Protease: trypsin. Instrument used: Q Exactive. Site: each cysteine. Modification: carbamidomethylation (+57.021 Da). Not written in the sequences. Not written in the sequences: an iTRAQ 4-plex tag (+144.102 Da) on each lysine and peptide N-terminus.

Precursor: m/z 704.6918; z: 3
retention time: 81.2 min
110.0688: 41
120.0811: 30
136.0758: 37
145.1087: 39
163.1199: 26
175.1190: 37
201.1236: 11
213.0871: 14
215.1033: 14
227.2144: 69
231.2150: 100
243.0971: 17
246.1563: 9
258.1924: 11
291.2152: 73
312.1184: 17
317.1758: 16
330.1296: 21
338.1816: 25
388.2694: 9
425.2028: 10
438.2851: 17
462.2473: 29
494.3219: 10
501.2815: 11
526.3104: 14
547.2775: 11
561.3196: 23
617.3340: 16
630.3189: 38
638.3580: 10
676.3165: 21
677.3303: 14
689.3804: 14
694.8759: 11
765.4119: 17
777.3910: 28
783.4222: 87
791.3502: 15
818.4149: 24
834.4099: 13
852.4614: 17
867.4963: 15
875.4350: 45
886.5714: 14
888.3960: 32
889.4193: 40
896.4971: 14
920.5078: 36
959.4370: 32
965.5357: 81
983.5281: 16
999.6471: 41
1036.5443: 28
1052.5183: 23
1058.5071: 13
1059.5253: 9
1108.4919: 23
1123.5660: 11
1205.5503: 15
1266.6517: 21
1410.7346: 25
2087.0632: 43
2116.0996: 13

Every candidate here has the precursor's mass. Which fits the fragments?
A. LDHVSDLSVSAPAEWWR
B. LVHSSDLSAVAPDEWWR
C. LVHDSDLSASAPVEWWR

Option B: LVHSSDLSAVAPDEWWR. Matched b and y ions per candidate: 4 for A, 11 for B and 5 for C.

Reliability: 99%
Fragment assignments:
| m/z | ion |
|---|---|
| 110.07 | H immonium |
| 145.11 | cleaved tag |
| 175.12 | y(1) |
| 258.19 | b(1) |
| 494.32 | b(3) |
| 547.28 | y(3) |
| 676.32 | y(4) |
| 791.35 | y(5) |
| 888.40 | y(6) |
| 896.50 | b(7) |
| 959.44 | y(7) |
| 983.53 | b(8) |
| 1036.54 | b(9)-H2O |
| 1058.51 | y(8) |